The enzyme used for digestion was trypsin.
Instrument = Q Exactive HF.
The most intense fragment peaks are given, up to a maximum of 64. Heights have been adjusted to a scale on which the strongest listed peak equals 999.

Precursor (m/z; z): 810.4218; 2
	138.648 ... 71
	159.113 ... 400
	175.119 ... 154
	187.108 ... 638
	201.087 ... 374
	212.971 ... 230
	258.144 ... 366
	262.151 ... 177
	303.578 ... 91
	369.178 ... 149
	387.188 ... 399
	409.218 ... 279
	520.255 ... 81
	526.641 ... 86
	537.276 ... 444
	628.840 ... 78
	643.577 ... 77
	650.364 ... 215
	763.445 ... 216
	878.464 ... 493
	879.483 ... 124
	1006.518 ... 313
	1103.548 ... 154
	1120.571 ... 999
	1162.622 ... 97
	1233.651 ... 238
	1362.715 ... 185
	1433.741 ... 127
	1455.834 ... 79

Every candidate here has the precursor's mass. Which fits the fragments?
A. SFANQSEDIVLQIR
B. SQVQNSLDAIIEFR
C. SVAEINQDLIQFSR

C, that is, SVAEINQDLIQFSR. Matched ions (b and y): 1 for A, 1 for B and 13 for C.

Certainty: firm, 99%
Peaks accounted for: 1120.571 is y9+, 187.108 is b2+, 878.464 is y7+, 537.276 is y4+, 159.113 is a2+, 387.188 is b4+, 201.087 is int AE, 258.144 is b3+, 409.218 is y3+, 1233.651 is y10+, 763.445 is y6+, 650.364 is y5+, 262.151 is y2+, 1103.548 is y9-NH3+, 175.119 is y1+, 369.178 is b4-H2O+, 1433.741 is y12+, 520.255 is y4-NH3+